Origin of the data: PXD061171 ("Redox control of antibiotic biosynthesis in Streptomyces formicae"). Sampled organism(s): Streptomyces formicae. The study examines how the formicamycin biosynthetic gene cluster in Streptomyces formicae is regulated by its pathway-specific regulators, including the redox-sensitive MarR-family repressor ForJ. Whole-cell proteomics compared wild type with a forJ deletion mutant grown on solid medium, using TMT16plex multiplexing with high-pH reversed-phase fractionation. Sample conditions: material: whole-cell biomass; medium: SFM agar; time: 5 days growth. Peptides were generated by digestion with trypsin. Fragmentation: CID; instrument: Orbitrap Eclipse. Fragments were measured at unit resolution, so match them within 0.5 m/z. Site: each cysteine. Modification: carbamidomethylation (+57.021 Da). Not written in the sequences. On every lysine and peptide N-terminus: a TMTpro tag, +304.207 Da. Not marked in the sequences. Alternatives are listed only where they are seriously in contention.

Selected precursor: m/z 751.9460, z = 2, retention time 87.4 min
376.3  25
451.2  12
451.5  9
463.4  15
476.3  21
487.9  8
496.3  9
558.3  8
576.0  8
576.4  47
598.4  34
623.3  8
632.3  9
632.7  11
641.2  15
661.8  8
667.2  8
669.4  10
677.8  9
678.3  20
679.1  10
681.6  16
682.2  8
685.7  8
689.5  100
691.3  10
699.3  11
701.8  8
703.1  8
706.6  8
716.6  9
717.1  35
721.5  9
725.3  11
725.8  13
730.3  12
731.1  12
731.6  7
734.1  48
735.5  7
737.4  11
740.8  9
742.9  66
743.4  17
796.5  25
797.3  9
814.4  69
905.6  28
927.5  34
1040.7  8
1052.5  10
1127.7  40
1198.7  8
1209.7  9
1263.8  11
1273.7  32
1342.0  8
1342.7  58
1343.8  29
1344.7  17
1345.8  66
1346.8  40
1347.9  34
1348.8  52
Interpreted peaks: y(8)+ 814.4, y(9)+ 927.5, y(10)+ 1040.7, y(11)+ 1127.7, b(1)+ 376.3, b(2)+ 463.4, b(3)+ 576.4, b(4)+ 689.5, y(8)-H2O+ 796.5, b(3)-H2O+ 558.3, p-H2O++ 742.9, y(8)-H2O+ isotope 797.3
Proposed peptide: ASLLEPGTVGVR (strong, 90%)
Modified residues: only the fixed ones | Theoretical neutral mass: 1501.8789 Da | Mass error: -1.0 ppm | Backbone bonds with an ion: 4 of 11 | Protein: Catechol 1,2-dioxygenase 1 (KY5_0202c, A0A291Q0H8) | Protein positions: 92-103 | Protein's organism: Streptomyces formicae | Order not fixed by the main ion series: E5-R12